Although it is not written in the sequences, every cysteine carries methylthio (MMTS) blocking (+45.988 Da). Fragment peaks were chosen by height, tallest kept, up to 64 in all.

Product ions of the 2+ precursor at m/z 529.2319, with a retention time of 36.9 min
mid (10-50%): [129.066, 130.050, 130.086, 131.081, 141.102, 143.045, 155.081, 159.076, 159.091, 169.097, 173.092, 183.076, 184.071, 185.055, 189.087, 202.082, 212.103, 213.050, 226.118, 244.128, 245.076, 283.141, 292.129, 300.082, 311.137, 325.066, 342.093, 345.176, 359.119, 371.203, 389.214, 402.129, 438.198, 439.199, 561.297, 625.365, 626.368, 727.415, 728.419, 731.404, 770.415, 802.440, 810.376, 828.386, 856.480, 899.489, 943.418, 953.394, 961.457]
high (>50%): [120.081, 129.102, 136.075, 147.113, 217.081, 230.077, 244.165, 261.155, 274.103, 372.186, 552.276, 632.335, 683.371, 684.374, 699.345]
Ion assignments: y1 +K (147.113), y2 +N (261.155), y3 +Q (389.214), y4 +Y (552.276), y5 +F (699.345), y6 +E (828.386), y7 +D (943.418), b2 +ND (230.077), b3 +E (359.119), y1-H2O (129.102), y1-NH3 (130.086), y2-NH3 (244.128), y3-H2O (371.203), y3-NH3 (372.186), y6-H2O (810.376), b2-NH3 (213.050), b3-NH3 (342.093), a2 (202.082), int(FYQ) (439.199), imm F (120.081), imm Y (136.075)
Sequence: NDEFYQNK
ID confidence: secure
Lower-ranked matches: nothing close
Monoisotopic mass: 1056.4512 Da
Precursor error: -1.9 ppm
Bond coverage: 7 of 7
Protein's organism: Marchantia polymorpha
Measured neutral mass: 1056.449 Da
Residues whose order the peaks leave open: none

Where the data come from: The specimen is from Marchantia polymorpha. Peptides were produced with trypsin as the protease. The peptide ions were fragmented by HCD; the mass spectrometer was Orbitrap Exploris 480.